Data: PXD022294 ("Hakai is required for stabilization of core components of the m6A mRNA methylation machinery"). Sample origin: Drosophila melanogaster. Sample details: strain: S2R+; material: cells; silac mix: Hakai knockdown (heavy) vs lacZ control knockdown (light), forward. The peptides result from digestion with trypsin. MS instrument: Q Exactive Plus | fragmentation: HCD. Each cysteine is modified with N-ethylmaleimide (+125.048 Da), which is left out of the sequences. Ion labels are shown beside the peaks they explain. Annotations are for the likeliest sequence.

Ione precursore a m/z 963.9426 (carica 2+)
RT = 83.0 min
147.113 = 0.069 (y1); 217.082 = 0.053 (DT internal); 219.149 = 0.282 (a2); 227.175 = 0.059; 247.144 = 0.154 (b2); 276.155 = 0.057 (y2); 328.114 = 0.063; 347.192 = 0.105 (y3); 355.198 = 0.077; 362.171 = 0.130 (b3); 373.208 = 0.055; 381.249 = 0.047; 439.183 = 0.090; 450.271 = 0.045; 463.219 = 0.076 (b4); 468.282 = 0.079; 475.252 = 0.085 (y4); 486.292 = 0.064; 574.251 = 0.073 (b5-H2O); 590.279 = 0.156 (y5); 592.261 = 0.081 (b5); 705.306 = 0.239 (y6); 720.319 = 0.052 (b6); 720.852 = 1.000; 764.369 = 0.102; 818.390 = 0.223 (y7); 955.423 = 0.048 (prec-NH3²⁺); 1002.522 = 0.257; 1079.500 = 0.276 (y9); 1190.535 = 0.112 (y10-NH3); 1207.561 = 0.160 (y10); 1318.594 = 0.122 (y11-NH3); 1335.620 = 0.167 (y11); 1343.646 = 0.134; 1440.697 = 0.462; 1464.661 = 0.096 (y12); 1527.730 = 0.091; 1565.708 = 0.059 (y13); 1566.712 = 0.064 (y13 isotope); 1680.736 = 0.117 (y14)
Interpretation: FVDTEQQNFLDDQAEK
ID confidence: 99%
Cleavages seen: 13 of 15; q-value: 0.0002; Taxon: Drosophila melanogaster; Observed mass: 1925.871 Da; Order not fixed by the main ion series: F1-V2, N8-F9
Looks chimeric with: LLTASPPEDPQLSTEATR [z=2] - b2 = 227.175 | b5 = 486.292 | y9 = 1002.522 | y12 = 1343.646 | y13 = 1440.697 | y14 = 1527.730